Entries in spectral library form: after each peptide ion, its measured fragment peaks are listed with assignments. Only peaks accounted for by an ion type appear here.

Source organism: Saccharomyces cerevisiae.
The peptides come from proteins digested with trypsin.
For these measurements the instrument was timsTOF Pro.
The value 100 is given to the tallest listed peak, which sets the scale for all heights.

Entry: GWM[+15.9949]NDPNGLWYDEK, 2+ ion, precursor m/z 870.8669
276.16   4% "y2" / 377.11   6% "int M[+15.9949]ND" / 391.14   9% "b3" / 391.18   8% "y3" / 465.18   2% "int WYD" /
488.15   2% "b4-NH3" / 554.24   20% "y4" / 602.21   2% "b5-H2O" / 603.18   2% "b5-NH3" / 620.21   26% "b5" /
675.80   2% "y11 2+" / 740.32   26% "y5" / 831.31   2% "b7" / 910.43   9% "y7" / 984.39   3% "b9-NH3" /
1001.42   1% "b9" / 1104.50   2% "y9-NH3" / 1121.53   8% "y9" / 1497.63   25% "y12" / 1740.73   100% "precursor"
Confidence: 0.99

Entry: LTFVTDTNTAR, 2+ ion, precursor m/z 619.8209
215.14   1% "b2" / 317.14   1% "int TNT" / 344.20   26% "b3-H2O" / 347.20   1% "y3" / 348.19   1% "int TFV" /
362.21   14% "b3" / 433.28   6% "a4" / 449.24   1% "int TFVT" / 461.28   7% "b4" / 503.75   4% "y9-H2O 2+" /
544.31   2% "b5-H2O" / 545.27   1% "y5-NH3" / 562.29   17% "y5" / 562.31   1% "b5" / 659.34   1% "b6-H2O" /
677.32   27% "y6" / 761.34   3% "y7-NH3" / 778.37   100% "y7" / 877.43   40% "y8" / 1024.51   11% "y9" /
1125.55   7% "y10"
Confidence: 0.99